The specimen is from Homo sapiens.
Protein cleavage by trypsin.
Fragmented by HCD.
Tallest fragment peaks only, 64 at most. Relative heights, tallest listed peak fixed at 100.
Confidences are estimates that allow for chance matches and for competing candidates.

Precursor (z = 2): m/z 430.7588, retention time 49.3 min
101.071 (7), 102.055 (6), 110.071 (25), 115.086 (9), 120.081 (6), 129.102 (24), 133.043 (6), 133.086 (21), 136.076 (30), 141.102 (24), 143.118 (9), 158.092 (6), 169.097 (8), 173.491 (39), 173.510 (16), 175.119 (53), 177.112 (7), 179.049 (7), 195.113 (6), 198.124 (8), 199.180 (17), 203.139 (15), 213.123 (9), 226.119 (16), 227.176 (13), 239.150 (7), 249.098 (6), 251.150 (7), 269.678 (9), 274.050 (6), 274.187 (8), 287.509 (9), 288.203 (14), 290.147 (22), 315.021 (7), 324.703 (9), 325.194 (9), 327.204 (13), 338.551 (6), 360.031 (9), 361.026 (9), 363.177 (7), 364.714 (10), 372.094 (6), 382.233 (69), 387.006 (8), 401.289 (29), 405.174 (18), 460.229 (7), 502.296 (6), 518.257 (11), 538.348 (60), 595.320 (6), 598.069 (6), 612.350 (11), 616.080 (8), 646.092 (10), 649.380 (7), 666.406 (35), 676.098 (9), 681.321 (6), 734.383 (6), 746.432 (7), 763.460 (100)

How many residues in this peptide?
7 residues in total.

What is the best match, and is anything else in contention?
{"PPQHLIR": 0.99}

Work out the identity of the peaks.
- 175.12: y1+
- 288.20: y2+
- 401.29: y3+
- 538.35: y4+
- 269.68: y4++
- 666.41: y5+
- 763.46: y6+
- 382.23: y6++
- 195.11: b2+
- 460.23: b4+
- 158.09: y1-NH3+
- 649.38: y5-NH3+
- 325.19: y5-NH3++
- 746.43: y6-NH3+
- 198.12: internal-PQ-CO
- 199.18: internal-LI-CO
- 226.12: internal-PQ
- 227.18: internal-LI
- 251.15: internal-HL
- 363.18: internal-PQH
- 101.07: immonium Q
- 110.07: immonium H

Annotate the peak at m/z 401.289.
The peak at m/z 401.289 is y3+: the last 3 residues (LIR), charge 1+.

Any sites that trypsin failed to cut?
Zero.

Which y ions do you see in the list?
y1, y2, y3, y4, y5 and y6.

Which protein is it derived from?
Cellular tumor antigen p53 (TP53, P04637), residues 190 to 196.